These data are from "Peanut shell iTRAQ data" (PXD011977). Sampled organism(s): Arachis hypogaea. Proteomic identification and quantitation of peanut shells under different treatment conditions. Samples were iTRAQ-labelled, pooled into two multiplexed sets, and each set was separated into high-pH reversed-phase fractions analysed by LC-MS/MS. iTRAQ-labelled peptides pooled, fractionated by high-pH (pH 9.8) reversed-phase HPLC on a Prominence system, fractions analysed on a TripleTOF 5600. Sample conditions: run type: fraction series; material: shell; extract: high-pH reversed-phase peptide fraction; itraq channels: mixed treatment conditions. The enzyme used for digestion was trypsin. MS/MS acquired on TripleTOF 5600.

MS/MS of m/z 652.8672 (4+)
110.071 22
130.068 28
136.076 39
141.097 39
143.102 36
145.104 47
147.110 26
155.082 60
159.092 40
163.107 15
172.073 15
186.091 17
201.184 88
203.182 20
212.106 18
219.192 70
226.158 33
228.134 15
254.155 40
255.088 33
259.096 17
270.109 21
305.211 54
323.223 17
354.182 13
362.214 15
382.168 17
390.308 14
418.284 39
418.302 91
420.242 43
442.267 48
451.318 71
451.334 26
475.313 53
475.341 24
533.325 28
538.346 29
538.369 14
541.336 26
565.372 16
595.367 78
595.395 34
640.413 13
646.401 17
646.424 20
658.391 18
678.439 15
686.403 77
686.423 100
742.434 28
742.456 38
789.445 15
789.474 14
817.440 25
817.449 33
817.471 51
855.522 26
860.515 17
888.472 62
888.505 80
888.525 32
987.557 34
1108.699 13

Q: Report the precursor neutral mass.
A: From (m/z − 1.00728) × 4 we get 2607.440 Da.

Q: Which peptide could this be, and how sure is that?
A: (itraq8)-LGPNMAVQGNVDPGVLFGSK(itraq8) - 0.99

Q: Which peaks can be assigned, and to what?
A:
686.423,b4
418.302,b1
888.505,b6
595.367,y3
451.318,y1
305.211,tag ion
475.313,b2
987.557,b7
817.449,b5
538.346,y2
742.434,y4
855.522,y5
270.109,DPG internal
390.308,a1

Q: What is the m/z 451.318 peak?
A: It is y1 at m/z 451.318: the last residue (K), charge 1+.